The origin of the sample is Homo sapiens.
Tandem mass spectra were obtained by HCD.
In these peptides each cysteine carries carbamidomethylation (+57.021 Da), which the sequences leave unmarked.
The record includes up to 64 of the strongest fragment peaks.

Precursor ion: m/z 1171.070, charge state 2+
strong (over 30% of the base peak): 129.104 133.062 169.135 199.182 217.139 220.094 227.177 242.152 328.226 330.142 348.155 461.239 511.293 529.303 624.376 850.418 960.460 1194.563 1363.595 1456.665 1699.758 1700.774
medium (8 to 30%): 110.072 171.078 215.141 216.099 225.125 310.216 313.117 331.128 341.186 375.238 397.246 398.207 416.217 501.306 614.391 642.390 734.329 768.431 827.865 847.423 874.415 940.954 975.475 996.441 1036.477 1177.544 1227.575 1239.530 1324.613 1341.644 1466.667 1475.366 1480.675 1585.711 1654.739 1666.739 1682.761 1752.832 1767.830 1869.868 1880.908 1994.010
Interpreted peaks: 133.062 y_1; 220.094 y_2; 348.155 y_3; 461.239 y_4; 960.460 y_8; 1194.563 y_10; 1341.644 y_11; 1456.665 y_12; 1585.711 y_13; 1699.758 y_14; 1869.868 y_16; 227.177 b_2; 328.226 b_3; 529.303 b_6; 642.390 b_7; 1752.832 b_16; 1880.908 b_17; 940.954 b_17^2; 1994.010 b_18; 330.142 y_3-H2O; 331.128 y_3-NH3; 1177.544 y_10-NH3; 1324.613 y_11-NH3; 310.216 b_3-H2O; 397.246 b_4-H2O; 511.293 b_6-H2O; 624.376 b_7-H2O; 199.182 a_2; 501.306 a_6; 614.391 a_7; 215.141 internal LT; 216.099 internal QS; 242.152 internal QL; 110.072 immonium H; 1700.774 y_14+i
Peptide: LLTSGGLNEDFSFHYAQLQSN [very high, 99%]
Modifications: none
Calculated mass: 2340.1022 Da
Explained intensity: 64%
Cleavages seen: 15 of 20
Protein: Translation initiation factor eIF2B subunit beta (EIF2B2, P49770)